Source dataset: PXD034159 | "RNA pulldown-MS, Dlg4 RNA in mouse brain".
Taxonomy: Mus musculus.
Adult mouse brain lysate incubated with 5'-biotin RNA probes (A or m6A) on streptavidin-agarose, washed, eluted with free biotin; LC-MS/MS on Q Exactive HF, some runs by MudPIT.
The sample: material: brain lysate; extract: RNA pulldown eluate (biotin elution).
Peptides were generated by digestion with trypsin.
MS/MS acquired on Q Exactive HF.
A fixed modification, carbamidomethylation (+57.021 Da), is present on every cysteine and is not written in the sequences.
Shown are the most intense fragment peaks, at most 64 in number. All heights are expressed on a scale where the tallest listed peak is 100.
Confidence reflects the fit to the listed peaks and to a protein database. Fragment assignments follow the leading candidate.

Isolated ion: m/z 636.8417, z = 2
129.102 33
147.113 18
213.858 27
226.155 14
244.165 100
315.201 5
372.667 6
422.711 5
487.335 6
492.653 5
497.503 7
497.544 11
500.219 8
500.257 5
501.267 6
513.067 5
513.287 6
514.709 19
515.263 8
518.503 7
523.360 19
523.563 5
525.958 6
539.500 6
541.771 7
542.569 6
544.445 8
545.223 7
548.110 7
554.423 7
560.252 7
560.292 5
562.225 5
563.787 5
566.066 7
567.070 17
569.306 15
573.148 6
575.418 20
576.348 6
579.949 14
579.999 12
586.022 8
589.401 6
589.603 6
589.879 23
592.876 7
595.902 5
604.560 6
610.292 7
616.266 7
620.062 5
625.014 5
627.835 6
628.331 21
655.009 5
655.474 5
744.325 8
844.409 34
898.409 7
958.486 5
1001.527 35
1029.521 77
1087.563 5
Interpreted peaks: {"147.113": "y1 +K", "244.165": "y2 +P", "315.201": "y3 +A", "1087.563": "y11", "513.287": "b5", "958.486": "b10", "1029.521": "b11 +A", "515.263": "b11^2", "563.787": "b12^2 +P", "129.102": "y1-H2O", "226.155": "y2-H2O", "1001.527": "a11", "627.835": "parent-H2O^2", "628.331": "parent-NH3^2"}
Candidates: {"GKGNRPGYAGAPK": "probable, 90%"}
Formula: C55H89N19O16
Theoretical neutral mass: 1271.6735 Da
Share of listed intensity explained: 43%
Bonds covered: 5 of 12
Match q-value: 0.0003
Source protein: Lupus La protein homolog (Ssb, P32067)
Organism: Mus musculus
Stretches of unproven order: G1-K2, G3-R5, P6-G10